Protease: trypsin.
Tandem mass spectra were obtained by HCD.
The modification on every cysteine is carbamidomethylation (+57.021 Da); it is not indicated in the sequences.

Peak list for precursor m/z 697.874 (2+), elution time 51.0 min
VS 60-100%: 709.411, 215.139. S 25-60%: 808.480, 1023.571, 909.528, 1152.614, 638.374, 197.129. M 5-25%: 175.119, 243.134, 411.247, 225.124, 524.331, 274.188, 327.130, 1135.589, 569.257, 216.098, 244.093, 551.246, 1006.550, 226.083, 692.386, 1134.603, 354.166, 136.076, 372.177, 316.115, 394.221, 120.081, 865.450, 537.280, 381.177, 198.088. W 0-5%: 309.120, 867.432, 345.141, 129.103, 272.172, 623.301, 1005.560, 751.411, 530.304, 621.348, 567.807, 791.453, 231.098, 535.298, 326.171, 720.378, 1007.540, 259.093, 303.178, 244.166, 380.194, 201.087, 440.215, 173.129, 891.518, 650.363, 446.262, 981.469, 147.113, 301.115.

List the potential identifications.
ELQ(+0.98)NTVANLHVR
Posterior probability: 99%

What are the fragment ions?
y1 = 175.119; y2 = 274.188; y3 = 411.247; y4 = 524.331; y5 = 638.374; y6 = 709.411; y7 = 808.480; y8 = 909.528; y9 = 1023.571; y10 = 1152.614; b2 = 243.134; b3 = 372.177; y3-NH3 = 394.221; y5-NH3 = 621.348; y6-NH3 = 692.386; y7-NH3 = 791.453; y8-H2O = 891.518; y8-H2O++ = 446.262; y9-H2O = 1005.560; y9-NH3 = 1006.550; y10-H2O = 1134.603; y10-NH3 = 1135.589; y10-H2O++ = 567.807; b2-H2O = 225.124; b3-H2O = 354.166; b5-H2O = 569.257; a2 = 215.139; int NT-H2O = 198.088; int NT = 216.098; int Q(+0.98)N = 244.093; int Q(+0.98)NT-H2O = 327.130; int Q(+0.98)NT = 345.141